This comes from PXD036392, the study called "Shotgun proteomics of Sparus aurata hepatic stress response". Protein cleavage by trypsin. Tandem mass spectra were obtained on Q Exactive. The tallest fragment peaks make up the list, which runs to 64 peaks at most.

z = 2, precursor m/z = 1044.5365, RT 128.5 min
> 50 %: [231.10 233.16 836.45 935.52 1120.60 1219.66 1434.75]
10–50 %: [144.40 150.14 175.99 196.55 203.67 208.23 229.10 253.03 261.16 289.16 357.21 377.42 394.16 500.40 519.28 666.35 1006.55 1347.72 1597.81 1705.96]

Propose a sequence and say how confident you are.
FITEYSQVNAVGLFGSEVK, probability 99%

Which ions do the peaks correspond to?
mz,ion
231.10,internal TE
233.16,a_2
261.16,b_2
357.21,y_3-H2O
394.16,internal TEY
519.28,y_5
666.35,y_6
836.45,y_8
935.52,y_9
1006.55,y_10
1120.60,y_11
1219.66,y_12
1347.72,y_13
1434.75,y_14
1597.81,y_15

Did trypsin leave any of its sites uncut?
No, none.

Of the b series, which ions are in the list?
b2.

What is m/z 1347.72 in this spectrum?
The peak at m/z 1347.72 belongs to y_13, i.e. the last 13 residues (QVNAVGLFGSEVK), charge 1+.